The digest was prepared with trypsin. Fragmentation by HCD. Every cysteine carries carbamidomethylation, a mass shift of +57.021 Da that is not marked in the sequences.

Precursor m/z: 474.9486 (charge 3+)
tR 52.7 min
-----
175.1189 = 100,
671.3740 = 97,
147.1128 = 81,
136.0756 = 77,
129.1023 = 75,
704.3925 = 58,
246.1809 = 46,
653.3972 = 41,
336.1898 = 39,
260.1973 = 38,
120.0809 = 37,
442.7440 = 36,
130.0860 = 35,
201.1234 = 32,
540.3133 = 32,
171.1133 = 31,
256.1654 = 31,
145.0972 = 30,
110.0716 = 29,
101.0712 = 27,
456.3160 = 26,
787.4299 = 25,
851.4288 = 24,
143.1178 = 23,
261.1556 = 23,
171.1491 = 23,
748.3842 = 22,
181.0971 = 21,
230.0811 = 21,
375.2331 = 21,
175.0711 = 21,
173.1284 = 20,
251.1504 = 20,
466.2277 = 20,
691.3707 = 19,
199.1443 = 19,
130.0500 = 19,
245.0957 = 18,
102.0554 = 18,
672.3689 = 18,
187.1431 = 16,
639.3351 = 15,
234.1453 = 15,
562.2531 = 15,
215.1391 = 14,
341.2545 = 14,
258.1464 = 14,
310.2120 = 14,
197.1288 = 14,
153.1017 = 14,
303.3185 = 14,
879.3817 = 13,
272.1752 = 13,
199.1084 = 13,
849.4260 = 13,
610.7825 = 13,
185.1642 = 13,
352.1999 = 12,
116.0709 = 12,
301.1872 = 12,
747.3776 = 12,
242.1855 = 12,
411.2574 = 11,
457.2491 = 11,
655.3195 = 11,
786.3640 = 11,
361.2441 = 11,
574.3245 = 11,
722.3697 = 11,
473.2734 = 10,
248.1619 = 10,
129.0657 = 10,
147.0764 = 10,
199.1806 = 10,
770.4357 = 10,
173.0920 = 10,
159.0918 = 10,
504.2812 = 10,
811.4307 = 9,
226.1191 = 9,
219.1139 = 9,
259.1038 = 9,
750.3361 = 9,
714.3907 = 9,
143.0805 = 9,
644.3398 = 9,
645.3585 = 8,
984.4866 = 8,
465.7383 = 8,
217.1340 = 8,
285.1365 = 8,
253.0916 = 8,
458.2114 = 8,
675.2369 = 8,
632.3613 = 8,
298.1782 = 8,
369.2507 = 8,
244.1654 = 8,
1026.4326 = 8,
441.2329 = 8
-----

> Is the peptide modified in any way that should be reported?
Nope.

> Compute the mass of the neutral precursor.
With 1.00728 as the proton mass, (m/z − 1.00728) × 3 = 1421.824 Da.

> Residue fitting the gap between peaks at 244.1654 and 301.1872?
The residue mass of glycine (G) is 57.0215, which matches the gap of 57.0218.

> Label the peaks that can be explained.
129.1023 [y1-H2O]; 130.0860 [y1-NH3]; 147.1128 [y1]; 226.1191 [b2-NH3]; 244.1654 [y2]; 301.1872 [y3]; 336.1898 [y7²⁺]; 473.2734 [y5]; 540.3133 [b5]; 574.3245 [y6]; 653.3972 [b6]; 671.3740 [y7]; 770.4357 [y8]

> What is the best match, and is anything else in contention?
NKPTVLVPTTAGPK
Confidence: 99%

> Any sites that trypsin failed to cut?
It has none.

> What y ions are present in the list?
y1, y2, y3, y5, y6, y7 and y8.

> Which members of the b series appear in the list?
b5 and b6.

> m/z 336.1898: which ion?
Identity of m/z 336.1898: y7²⁺ - the last 7 residues (PTTAGPK), charge 2+.